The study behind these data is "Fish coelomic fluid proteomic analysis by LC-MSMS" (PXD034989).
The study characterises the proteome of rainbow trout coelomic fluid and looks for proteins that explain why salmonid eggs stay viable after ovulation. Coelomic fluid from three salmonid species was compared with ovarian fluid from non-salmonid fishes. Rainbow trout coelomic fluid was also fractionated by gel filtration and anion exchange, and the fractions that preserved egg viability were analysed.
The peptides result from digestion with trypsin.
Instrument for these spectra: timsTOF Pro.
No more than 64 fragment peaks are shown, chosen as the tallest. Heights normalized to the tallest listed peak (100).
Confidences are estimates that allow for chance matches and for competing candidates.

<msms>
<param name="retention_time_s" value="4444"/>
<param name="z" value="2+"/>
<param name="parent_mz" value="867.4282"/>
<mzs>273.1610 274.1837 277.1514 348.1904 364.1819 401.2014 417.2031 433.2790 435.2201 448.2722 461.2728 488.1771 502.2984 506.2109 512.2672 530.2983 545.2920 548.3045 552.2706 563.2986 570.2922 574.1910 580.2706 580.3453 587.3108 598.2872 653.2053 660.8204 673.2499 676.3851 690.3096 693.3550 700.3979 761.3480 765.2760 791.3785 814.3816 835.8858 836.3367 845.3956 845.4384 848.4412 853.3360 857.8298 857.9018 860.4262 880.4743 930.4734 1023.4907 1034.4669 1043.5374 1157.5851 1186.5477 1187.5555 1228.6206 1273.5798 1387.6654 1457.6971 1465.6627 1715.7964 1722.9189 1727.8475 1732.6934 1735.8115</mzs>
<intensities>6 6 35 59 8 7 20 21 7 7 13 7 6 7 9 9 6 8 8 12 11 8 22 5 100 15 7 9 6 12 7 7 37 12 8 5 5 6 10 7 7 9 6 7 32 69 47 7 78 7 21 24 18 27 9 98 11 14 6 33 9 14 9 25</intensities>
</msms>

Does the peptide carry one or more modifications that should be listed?
Yes (carbamidomethylation on C8).

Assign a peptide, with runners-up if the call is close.
YLAISYYC[Carbamidomethyl]IPSEVR (99%)

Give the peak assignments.
  274.1837 y2
  277.1514 b2
  348.1904 b3
  364.1819 internal ISY
  433.2790 a4
  435.2201 internal AISY
  461.2728 b4
  530.2983 b5-H2O
  548.3045 b5
  570.2922 y5-NH3
  574.1910 internal SYYC[Carbamidomethyl]
  587.3108 y5
  693.3550 b6-H2O
  700.3979 y6
  860.4262 y7
  1023.4907 y8
  1034.4669 b8
  1186.5477 y9
  1273.5798 y10
  1457.6971 y12

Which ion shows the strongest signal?
m/z 587.3108 is y5: the last 5 residues (PSEVR), charge 1+.

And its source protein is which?
L-rhamnose-binding lectin CSL2 (LOC113070654, A0A6P6MTC4, Carassius auratus), residues 214 to 227.

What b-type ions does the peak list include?
b2, b3, b4, b5 and b8.